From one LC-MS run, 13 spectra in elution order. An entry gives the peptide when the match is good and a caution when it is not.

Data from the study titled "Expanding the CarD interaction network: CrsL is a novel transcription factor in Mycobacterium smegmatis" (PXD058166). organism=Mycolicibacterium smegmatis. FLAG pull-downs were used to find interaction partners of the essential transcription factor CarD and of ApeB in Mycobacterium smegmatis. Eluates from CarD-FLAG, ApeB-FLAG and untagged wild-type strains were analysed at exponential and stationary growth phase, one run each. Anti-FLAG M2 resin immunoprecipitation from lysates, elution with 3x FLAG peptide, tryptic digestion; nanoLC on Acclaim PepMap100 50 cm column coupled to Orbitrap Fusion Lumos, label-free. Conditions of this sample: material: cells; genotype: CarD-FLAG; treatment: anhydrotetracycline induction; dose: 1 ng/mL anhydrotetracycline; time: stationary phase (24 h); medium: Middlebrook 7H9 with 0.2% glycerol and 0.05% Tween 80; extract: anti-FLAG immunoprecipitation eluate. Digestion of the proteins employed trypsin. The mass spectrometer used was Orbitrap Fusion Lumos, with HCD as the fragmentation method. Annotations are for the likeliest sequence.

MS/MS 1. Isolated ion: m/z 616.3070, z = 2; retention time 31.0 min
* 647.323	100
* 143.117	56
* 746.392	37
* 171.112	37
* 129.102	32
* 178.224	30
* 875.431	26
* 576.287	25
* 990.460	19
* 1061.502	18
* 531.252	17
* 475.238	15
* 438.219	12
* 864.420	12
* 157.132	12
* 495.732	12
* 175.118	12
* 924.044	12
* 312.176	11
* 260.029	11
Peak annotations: 175.118 y1, 312.176 y2, 475.238 y3, 576.287 y4, 647.323 y5, 746.392 y6, 875.431 y7, 438.219 y7(2+), 990.460 y8, 495.732 y8(2+), 1061.502 y9, 531.252 y9(2+), 171.112 b2, 143.117 a2
Match: GLADEVATYHR
Estimated confidence: 99%
Could also be: none in contention
Calculated mass: 1230.5993 Da
Bond coverage: 9 of 10
Measured neutral mass: 1230.599 Da

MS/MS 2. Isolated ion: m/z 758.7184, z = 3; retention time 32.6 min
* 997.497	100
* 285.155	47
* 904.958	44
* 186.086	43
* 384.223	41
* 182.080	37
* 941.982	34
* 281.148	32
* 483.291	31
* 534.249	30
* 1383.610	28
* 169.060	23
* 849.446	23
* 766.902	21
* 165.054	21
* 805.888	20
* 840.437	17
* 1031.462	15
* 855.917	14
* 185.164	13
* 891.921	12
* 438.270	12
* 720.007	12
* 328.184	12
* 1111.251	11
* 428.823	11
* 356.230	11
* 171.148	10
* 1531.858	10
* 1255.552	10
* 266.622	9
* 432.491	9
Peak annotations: 182.080 y1, 281.148 y2, 186.086 b2, 285.155 b3, 384.223 b4, 483.291 b5, 766.902 b15(2+), 840.437 b16(2+), 904.958 b17(2+), 997.497 b19(2+), 169.060 b2-NH3, 356.230 a4
Match: GQVVVKPGTTTPHTEFEGQVY
Estimated confidence: 90%
Could also be: none in contention
Calculated mass: 2273.1328 Da
Bond coverage: 9 of 20
Measured neutral mass: 2273.133 Da

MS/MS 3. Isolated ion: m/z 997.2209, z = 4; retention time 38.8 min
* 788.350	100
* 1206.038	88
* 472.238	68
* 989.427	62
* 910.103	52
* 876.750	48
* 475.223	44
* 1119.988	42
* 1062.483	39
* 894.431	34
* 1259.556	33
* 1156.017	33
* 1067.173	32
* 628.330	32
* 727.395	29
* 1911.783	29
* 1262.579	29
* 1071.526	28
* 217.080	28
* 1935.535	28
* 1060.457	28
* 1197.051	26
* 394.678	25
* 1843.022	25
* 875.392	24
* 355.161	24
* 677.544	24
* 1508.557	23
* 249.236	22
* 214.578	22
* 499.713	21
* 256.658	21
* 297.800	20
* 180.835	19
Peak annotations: 475.223 y4, 788.350 y7, 394.678 y7(2+), 989.427 y9, 1060.457 y10, 1259.556 y12, 1062.483 y19(2+), 1119.988 y20(2+), 1206.038 y22(2+), 1262.579 y23(2+), 472.238 b4, 628.330 b6, 727.395 b7, 1071.526 b10, 876.750 b23(3+), 217.080 int(TD)
Match: KVEN[Deamidated]GVVTDQIDYLTADEEDRHVVAQANSPTDENGR
Estimated confidence: 85%
Could also be: none in contention
Calculated mass: 3984.8573 Da
Bond coverage: 14 of 35
Measured neutral mass: 3984.854 Da

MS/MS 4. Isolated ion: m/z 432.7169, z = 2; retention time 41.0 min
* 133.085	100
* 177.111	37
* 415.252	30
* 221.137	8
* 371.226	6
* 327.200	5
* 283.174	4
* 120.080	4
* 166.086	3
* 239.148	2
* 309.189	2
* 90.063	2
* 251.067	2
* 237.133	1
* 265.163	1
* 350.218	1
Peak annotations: 166.086 y1, 237.133 b2, 350.218 b3, 120.080 imm. F
Match: VHLYDAF
Estimated confidence: 50%
Could also be: none in contention
Measured neutral mass: 863.419 Da

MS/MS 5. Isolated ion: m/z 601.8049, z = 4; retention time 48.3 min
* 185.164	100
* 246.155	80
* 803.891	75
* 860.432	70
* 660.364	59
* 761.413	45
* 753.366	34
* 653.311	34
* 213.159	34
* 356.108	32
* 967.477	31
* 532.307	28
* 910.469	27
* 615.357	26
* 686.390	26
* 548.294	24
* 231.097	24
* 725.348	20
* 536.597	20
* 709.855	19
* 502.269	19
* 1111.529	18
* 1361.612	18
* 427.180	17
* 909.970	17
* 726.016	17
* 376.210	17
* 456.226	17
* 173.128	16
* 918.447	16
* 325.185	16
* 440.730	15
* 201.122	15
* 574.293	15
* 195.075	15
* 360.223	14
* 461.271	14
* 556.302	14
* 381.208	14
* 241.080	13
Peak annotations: 246.155 y2, 1111.529 y9, 653.311 y10(2+), 709.855 y11(2+), 753.366 y12(2+), 803.891 y13(2+), 860.432 y14(2+), 909.970 y15(2+), 967.477 y16(2+), 213.159 b2, 185.164 a2, 173.128 int(SI-CO), 201.122 int(SI), 910.469 y15(2+)+i
Match: LVEEDVLTSIH[Carbamidomethyl]IEEHEIDAR
Estimated confidence: 65%
Could also be: LVEEDVLTSIHIEEH[Carbamidomethyl]EIDAR (confidence 5%)
The fragments leave the site open.
Measured neutral mass: 2403.190 Da

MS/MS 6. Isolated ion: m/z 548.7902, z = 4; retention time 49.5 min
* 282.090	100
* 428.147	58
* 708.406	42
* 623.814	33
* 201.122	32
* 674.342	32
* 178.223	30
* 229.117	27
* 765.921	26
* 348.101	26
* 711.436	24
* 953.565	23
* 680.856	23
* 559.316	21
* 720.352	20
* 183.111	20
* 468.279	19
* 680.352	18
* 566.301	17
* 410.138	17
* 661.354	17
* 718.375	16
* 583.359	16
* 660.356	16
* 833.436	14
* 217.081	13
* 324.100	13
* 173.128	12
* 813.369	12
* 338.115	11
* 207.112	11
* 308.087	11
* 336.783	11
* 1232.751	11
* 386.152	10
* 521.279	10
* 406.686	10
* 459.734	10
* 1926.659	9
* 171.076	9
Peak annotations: 559.316 y5, 674.342 y6, 566.301 y10(2+), 623.814 y11(2+), 680.352 y12(2+), 217.081 b2, 720.352 b6, 833.436 b7, 680.856 y12(2+)+i
Match: TDFDKLIIDVETKN[Deamidated]SISPR
Estimated confidence: 90%
Could also be: none in contention
Calculated mass: 2191.1372 Da
Bond coverage: 7 of 18
Measured neutral mass: 2191.132 Da

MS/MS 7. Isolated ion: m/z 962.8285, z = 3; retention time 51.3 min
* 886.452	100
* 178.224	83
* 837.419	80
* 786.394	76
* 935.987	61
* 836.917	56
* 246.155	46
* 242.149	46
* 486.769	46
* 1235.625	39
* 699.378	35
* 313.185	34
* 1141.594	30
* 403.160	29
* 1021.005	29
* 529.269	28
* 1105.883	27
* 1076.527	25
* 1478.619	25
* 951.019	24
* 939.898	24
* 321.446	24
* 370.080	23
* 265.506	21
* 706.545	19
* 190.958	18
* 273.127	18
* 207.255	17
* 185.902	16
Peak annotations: 246.155 y2, 529.269 y5, 699.378 y7, 1021.005 y20(2+), 242.149 b2, 313.185 b3, 1076.527 y21-NH3(2+)
Match: LQAYQLQDAGEDTVDANLKLGLPADAR picked at isotope +1
Estimated confidence: 90%
Could also be: none in contention
Calculated mass: 2884.4567 Da
Bond coverage: 6 of 26
Measured neutral mass: 2885.464 Da (M+1 peak)

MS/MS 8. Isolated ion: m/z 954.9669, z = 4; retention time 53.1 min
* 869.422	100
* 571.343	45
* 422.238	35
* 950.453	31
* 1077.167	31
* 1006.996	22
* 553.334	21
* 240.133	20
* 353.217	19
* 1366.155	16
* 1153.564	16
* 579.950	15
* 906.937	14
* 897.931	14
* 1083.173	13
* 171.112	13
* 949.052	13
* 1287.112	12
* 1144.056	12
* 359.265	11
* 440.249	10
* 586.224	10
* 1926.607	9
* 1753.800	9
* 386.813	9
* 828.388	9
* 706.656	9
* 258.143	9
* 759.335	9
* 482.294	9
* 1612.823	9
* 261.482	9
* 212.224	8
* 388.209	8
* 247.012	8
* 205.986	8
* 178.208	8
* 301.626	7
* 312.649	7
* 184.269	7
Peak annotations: 359.265 y3, 1153.564 y11, 906.937 y17(2+), 950.453 y18(2+), 1006.996 y19(2+), 171.112 b2, 258.143 b3, 571.343 b6, 869.422 y16-H2O(2+), 897.931 y17-H2O(2+), 240.133 b3-H2O, 353.217 b4-H2O, 440.249 b5-H2O, 553.334 b6-H2O
Match: VASISLPTSC[Carbamidomethyl]ASAGTQC[Carbamidomethyl]LISGW[Oxidation]GNTKSSGTSYPDVLK
Estimated confidence: 35%
Could also be: none in contention
Measured neutral mass: 3815.838 Da

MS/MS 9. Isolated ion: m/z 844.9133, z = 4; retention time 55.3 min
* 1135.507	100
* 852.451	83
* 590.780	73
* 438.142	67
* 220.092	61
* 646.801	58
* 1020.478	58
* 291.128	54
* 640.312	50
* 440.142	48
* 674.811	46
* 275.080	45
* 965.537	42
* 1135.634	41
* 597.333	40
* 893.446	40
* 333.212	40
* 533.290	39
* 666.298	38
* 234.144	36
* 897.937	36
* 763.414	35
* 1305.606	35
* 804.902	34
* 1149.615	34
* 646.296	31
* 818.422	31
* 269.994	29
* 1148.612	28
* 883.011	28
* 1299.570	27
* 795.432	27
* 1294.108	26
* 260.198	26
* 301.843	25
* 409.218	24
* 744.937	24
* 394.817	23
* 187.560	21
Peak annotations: 234.144 y2, 333.212 y3, 533.290 y5, 818.422 y8, 1020.478 y10, 1135.507 y11, 1305.606 y13, 590.780 b11(2+), 640.312 b12(2+)
Match: ATDPRPEVADQVASLGGEYLAVDDSGEVAEVSK picked at isotope +2
Estimated confidence: 90%
Could also be: none in contention
Calculated mass: 3373.6161 Da
Bond coverage: 9 of 32
Measured neutral mass: 3375.624 Da (M+2 peak)

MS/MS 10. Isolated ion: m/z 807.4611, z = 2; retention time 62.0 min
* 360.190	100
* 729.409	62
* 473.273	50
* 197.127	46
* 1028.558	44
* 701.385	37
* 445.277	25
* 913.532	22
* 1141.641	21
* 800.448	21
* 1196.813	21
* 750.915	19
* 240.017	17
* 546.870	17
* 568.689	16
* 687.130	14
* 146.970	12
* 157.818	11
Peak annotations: 729.409 y6, 800.448 y7, 913.532 y8, 1028.558 y9, 1141.641 y10, 197.127 b2, 360.190 b3, 473.273 b4, 701.385 b6, 445.277 a4
Match: [Delta:H(2)C(2)]-LGYLLDLAPKDLEK
Estimated confidence: 75%
Could also be: none in contention
Measured neutral mass: 1612.908 Da

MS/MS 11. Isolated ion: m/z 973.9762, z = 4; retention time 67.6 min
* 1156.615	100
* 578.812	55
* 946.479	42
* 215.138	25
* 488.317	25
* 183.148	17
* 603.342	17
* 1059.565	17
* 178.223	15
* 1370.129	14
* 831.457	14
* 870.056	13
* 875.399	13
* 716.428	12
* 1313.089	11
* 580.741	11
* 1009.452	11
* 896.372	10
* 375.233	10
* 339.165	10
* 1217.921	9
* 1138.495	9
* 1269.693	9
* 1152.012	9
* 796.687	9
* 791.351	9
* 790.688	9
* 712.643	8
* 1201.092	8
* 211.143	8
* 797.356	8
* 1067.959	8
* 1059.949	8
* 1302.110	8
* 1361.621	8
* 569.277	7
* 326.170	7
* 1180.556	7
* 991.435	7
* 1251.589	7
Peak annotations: 375.233 y3, 488.317 y4, 603.342 y5, 716.428 y6, 831.457 y7, 946.479 y8, 1059.565 y9, 1156.615 y10, 578.812 y10(2+), 1269.693 y11, 1201.092 y22(2+), 896.372 b8, 1009.452 b9, 1138.495 b10, 1251.589 b11, 1067.959 b20(2+), 875.399 b25(3+), 339.165 b3-H2O, 991.435 b9-H2O, 215.138 a2, 183.148 int(LP-CO), 211.143 int(LP), 326.170 int(PID)
Match: ELNADSEHIEIGPSPAEADHIASFALPIDDLDLTVR, carrying a sodium ion in place of a proton (+21.982 Da) at an undetermined site
Estimated confidence: 40%
Could also be: none in contention
Measured neutral mass: 3891.876 Da

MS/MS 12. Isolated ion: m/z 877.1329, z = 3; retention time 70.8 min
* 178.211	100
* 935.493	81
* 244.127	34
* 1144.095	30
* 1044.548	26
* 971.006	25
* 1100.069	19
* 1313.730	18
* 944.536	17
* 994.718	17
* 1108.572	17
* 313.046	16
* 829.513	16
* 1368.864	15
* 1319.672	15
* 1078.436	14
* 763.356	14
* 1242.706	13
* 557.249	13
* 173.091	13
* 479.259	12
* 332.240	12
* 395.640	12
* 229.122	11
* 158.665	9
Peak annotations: 829.513 y7, 944.536 y8, 1242.706 y11, 1313.730 y12, 935.493 y17(2+), 971.006 y18(2+), 1044.548 y19(2+), 1108.572 y20(2+), 1144.095 y21(2+), 173.091 b2, 244.127 b3, 1100.069 y20-NH3(2+)
Match: TAAVAQFAPSEDKAANLDTIVDLLR
Estimated confidence: 90%
Could also be: none in contention
Calculated mass: 2628.3759 Da
Bond coverage: 11 of 24
Measured neutral mass: 2628.377 Da

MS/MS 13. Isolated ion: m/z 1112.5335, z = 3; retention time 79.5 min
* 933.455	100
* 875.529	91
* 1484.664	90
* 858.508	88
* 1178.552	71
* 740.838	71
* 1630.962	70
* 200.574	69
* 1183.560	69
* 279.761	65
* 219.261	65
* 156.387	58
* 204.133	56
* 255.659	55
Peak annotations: 204.133 y2, 933.455 y9, 875.529 b9, 858.508 b9-NH3
Match: LPNGLGPLLPMESNGEYIDFEDPAEDAVFGK picked at isotope +1
Estimated confidence: 55%
Could also be: none in contention
Measured neutral mass: 3334.579 Da (M+1 peak)